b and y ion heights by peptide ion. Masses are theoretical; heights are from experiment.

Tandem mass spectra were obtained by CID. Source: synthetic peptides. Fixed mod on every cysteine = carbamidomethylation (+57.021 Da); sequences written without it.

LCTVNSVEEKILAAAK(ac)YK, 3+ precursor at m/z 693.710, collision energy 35
274.122	7	b2
310.176	2	y2
375.170	1	b3
474.238	1	b4
480.282	5	y3
524.332	1	y9^2
551.319	9	y4
580.784	4	b10^2
588.281	3	b5
588.853	2	y10^2
622.356	13	y5
637.326	8	b11^2
653.374	3	y11^2
675.313	4	b6
702.909	2	y12^2
729.387	3	b13^2
746.424	4	y13^2
764.906	3	b14^2
774.381	1	b7
800.424	2	b15^2
803.446	15	y14^2
806.477	12	y7
852.980	15	y15^2
885.477	3	b16^2
903.424	100	b8
919.561	3	y8
983.519	10	y17^2
1032.467	1	b9
1160.562	2	b10
1273.646	1	b11

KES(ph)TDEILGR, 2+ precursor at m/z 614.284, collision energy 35
175.119	9	y1
232.140	14	y2
258.145	23	b2
294.179	2	y5^2
321.113	1	b5^2
345.224	24	y3
351.693	3	y6^2
385.634	5	b6^2
402.217	7	y7^2
425.143	4	b3
442.176	12	b7^2
458.309	31	y4
485.716	14	y8^2
498.718	11	b8^2
526.191	8	b4
527.229	11	b9^2
550.237	100	y9^2
587.351	70	y5
641.218	19	b5
702.378	14	y6
770.260	9	b6
803.426	36	y7
883.344	10	b7
970.424	16	y8
996.429	9	b8
1053.450	27	b9
1099.467	8	y9

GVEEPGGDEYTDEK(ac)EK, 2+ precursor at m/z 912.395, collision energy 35
286.140	1	b3
415.182	9	b4
446.261	6	y3
512.235	3	b5
569.257	2	b6
575.304	8	y4
626.278	3	b7
656.781	1	y11^2
690.330	10	y5
705.307	100	y12^2
741.305	4	b8
769.828	26	y13^2
791.378	17	y6
834.350	15	y14^2
870.348	5	b9
883.884	1	y15^2
954.441	13	y7
1033.411	7	b10
1083.484	13	y8
1134.459	3	b11
1198.511	6	y9
1249.485	4	b12
1255.532	6	y10
1312.554	6	y11
1378.528	3	b13
1409.607	79	y12
1538.649	4	y13
1548.634	2	b14
1677.676	2	b15

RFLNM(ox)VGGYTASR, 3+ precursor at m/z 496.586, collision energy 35
175.119	4	y1
217.622	3	y4^2
262.151	8	y2
299.153	10	y5^2
304.177	2	b2
327.664	2	y6^2
333.188	19	y3
339.673	78	b5^2
356.175	16	y7^2
389.207	45	b6^2
405.709	8	y8^2
417.261	48	b3
434.236	34	y4
446.229	21	b8^2
479.227	14	y9^2
527.761	29	b9^2
531.304	10	b4
536.248	3	y10^2
578.284	30	b10^2
592.790	2	y11^2
597.299	14	y5
613.803	9	b11^2
654.321	34	y6
657.319	5	b12^2
678.339	46	b5
711.342	100	y7
777.408	14	b6
810.410	8	y8
834.429	5	b7
891.451	5	b8

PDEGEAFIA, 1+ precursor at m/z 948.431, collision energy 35
342.130	3	b3
399.151	4	b4
528.194	14	b5
599.231	16	b6
607.309	1	y6
746.299	61	b7
851.378	1	y8
859.383	100	b8

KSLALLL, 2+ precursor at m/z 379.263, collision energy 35
132.102	26	y1
245.186	23	y2
313.715	10	b6^2
329.218	3	b3
358.270	3	y3
400.255	5	b4
429.307	3	y4
513.340	31	b5
626.424	100	b6

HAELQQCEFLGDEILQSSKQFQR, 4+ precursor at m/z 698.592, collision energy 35
290.148	6	b5^2
338.146	2	b3
353.703	4	y5^2
434.193	8	b7^2
440.735	1	y7^2
451.230	6	b4
498.714	6	b8^2
504.765	2	y8^2
550.293	5	y14^3
561.307	4	y9^2
572.248	26	b9^2
578.305	2	y4
579.289	12	b5
599.316	5	y15^3
617.849	7	y10^2
628.790	33	b10^2
642.330	16	y16^3
657.301	5	b11^2
682.370	6	y11^2
707.347	6	b6
738.360	12	y18^3
739.884	16	y12^2
768.394	100	y13^2
779.336	2	b13^2
781.046	2	y19^3
781.374	2	b20^3
824.936	36	y14^2
835.878	1	b14^2
861.755	1	y21^3
867.378	3	b7
892.420	3	b15^2
898.471	38	y15^2
956.449	2	b16^2
962.992	24	y16^2
996.420	7	b8
1043.481	18	b18^2
1107.528	5	b19^2
1143.489	5	b9